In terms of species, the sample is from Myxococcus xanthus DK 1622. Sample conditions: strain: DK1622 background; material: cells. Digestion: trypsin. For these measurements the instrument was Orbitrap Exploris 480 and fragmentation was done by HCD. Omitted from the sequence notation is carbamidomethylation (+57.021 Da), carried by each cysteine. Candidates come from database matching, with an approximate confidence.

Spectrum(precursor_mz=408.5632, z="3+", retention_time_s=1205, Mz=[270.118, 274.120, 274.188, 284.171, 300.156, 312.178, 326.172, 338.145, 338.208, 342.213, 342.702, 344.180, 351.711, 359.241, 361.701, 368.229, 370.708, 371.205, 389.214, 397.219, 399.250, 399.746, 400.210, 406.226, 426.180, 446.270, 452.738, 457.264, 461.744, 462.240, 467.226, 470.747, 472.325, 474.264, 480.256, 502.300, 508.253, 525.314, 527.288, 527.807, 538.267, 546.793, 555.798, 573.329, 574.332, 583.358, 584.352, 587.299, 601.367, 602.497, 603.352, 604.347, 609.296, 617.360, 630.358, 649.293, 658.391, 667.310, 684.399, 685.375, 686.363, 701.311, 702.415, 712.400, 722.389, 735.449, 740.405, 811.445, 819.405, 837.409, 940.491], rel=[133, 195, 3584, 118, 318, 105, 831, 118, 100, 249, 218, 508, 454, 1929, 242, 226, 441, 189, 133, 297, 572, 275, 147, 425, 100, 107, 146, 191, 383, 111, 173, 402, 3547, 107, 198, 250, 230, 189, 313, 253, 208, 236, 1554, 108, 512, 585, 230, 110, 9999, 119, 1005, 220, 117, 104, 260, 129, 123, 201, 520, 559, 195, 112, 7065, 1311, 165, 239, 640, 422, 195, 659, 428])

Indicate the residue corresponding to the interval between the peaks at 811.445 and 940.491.
Gap of 129.046 observed, consistent with residue mass 129.043 for glutamate (E).

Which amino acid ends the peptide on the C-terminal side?
That is arginine (R).

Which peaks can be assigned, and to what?
y2 = 274.188; internal GIE = 300.156; internal EAH = 338.145; b7(2+) = 361.701; y6(2+) = 370.708; y3-H2O = 371.205; y3 = 389.214; y7-H2O(2+) = 397.219; y7(2+) = 406.226; y8-H2O(2+) = 461.744; y8-NH3(2+) = 462.240; internal HTLD = 467.226; y8(2+) = 470.747; y4 = 502.300; y9(2+) = 527.288; y10-H2O(2+) = 546.793; y10(2+) = 555.798; y5 = 603.352; b7 = 722.389; y6 = 740.405; y7 = 811.445; y8 = 940.491

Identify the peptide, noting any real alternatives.
LGIEAHTLDVR (0.99)

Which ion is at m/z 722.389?
The ion b7 gives the peak at m/z 722.389; it corresponds to the first 7 residues (LGIEAHT), charge 1+.